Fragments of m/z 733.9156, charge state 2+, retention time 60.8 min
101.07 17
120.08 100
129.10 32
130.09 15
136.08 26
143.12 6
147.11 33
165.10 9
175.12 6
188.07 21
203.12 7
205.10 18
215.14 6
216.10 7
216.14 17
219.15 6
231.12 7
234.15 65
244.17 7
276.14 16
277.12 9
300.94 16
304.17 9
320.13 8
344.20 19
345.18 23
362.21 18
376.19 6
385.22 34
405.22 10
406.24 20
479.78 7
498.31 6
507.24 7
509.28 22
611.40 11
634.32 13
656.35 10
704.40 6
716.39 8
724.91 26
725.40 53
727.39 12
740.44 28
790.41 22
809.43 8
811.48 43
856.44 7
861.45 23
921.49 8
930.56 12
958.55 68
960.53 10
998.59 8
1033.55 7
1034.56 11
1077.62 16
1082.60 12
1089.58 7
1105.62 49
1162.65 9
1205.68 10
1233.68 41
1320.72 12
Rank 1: RLDIIEAFFQSK
Chance of being right: 99%
Chemical formula: C68H107N17O19
Precursor error: +16.2 ppm
Bond coverage: 9 of 11
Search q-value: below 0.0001
Protein's organism: Leuconostoc gelidum
Order not shown by the fragments: R1-D3
Labelled peaks: 101.07 = imm. Q; 120.08 = imm. F; 129.10 = y1-18; 130.09 = y1-17; 147.11 = y1; 216.10 = QS internal; 216.14 = y2-18; 234.15 = y2; 276.14 = FQ internal; 344.20 = y3-18; 345.18 = y3-17; 362.21 = y3; 385.22 = b3; 406.24 = b7^2; 479.78 = b8^2; 498.31 = b4; 509.28 = y4; 611.40 = b5; 656.35 = y5; 724.91 = precursor-18^2; 725.40 = precursor-17^2; 727.39 = y6; 740.44 = b6; 811.48 = b7; 856.44 = y7; 958.55 = b8; 1077.62 = a9; 1082.60 = y9; 1105.62 = b9; 1205.68 = a10; 1233.68 = b10; 1320.72 = b11

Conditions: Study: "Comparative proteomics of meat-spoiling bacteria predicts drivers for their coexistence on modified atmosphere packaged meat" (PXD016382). Recorded for this sample: material: bacterial cells; medium: meat simulation medium; time: exponential growth phase. The sample was digested using trypsin. Note that the data were acquired on Q Exactive HF-X with HCD fragmentation.